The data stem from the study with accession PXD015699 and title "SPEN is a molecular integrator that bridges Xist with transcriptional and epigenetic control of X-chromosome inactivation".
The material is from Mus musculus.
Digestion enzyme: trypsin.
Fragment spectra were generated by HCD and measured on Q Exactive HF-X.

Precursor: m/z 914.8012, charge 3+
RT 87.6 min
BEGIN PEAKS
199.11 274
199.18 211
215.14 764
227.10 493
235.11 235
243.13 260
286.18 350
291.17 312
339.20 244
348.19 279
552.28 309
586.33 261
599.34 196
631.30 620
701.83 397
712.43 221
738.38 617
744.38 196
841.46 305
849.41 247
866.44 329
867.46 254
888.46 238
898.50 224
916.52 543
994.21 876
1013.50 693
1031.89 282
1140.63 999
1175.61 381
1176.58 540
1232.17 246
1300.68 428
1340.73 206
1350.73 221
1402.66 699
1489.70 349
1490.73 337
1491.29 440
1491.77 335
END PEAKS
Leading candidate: LEDKILELEGISPEYFQSVNFSGK 0.99
Mods: none | Formula: C125H192N28O41 | Theoretical neutral mass: 2741.3800 Da | Bond coverage: 13 of 23 | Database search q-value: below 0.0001 | Taxon: Mus musculus | Neutral mass: 2741.382 Da | Stretches of unproven order: L1-E2, D3-I5, L8-G10, P13-E14, S18-V19, N20-F21, S22-K24
Peak identities:
199.11: internal PE-CO
215.14: a2
227.10: internal PE
235.11: internal FS
243.13: b2
291.17: y3
552.28: y5
599.34: b5
701.83: y12 2+
712.43: b6
738.38: y7
841.46: b7
849.41: y8-NH3
866.44: y8
1013.50: y9
1140.63: b10
1176.58: y10
1340.73: b12
1402.66: y12
1489.70: y13